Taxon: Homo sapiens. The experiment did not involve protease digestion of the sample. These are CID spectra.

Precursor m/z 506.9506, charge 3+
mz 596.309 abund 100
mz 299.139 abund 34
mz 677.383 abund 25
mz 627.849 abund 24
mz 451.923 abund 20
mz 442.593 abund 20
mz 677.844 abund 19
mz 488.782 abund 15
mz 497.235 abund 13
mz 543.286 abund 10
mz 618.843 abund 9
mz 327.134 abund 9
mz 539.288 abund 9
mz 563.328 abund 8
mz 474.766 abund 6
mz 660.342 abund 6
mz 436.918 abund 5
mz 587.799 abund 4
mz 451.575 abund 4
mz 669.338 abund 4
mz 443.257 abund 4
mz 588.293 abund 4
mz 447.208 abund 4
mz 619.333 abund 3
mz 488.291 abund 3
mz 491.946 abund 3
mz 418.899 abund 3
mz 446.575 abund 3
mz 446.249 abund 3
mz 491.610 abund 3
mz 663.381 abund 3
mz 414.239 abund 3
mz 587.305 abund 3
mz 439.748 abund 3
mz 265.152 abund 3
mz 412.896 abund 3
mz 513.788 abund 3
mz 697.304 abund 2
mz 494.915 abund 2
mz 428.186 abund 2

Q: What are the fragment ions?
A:
- 265.152: y2 +VF
- 488.782: y8^2+
- 414.239: b4
- 543.286: b5 +E
- 513.788: b9^2+
- 563.328: b10^2+ +V
- 627.849: b11^2+ +E
- 677.383: b12^2+ +V
- 596.309: b6-H2O
- 618.843: b11-H2O^2+
- 619.333: b11-NH3^2+

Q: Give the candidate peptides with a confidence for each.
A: RLSGEARKQVEVF (almost certain)